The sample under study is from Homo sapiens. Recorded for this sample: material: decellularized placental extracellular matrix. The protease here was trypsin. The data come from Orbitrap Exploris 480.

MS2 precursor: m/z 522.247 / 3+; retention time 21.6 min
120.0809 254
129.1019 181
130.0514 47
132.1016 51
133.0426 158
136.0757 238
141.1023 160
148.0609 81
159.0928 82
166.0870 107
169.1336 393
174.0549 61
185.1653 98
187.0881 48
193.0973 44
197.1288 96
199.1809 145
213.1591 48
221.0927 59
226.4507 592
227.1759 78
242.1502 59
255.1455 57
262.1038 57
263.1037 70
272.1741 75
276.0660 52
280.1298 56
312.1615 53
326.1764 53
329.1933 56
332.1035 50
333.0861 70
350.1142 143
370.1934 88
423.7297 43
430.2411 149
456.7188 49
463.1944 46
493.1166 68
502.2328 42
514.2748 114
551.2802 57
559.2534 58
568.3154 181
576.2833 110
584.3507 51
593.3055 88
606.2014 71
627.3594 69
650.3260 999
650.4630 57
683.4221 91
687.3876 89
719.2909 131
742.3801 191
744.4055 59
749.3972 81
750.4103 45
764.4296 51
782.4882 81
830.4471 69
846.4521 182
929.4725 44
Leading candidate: LIC(cam)DGC(cam)PVGYTGPR (99%)
Modifications: carbamidomethylation on C3 and carbamidomethylation on C6
Calculated monoisotopic mass: 1563.7174 Da
Explained intensity: 39%
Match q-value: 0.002
Source protein: Laminin subunit alpha-2 (LAMA2, P24043)
Organism: Homo sapiens
Observed mass: 1563.719 Da
Peptide ends: one end was not made by the enzyme
Residues whose order the peaks leave open: C3-D4, P13-R14
Labelled peaks: {"C(cam) immonium": 133.04, "Y immonium": 136.08, "a2": 199.18, "b2": 227.18, "y2-NH3": 255.15, "y2": 272.17, "y3-NH3": 312.16, "y3": 329.19, "internal C(cam)DG": 333.09, "y8++": 423.73, "y4": 430.24, "internal C(cam)DGC(cam)": 493.12, "b4": 502.23, "b5": 559.25, "y5-NH3": 576.28, "y5": 593.31, "y6": 650.33, "b6": 719.29, "y7": 749.40, "y8": 846.45}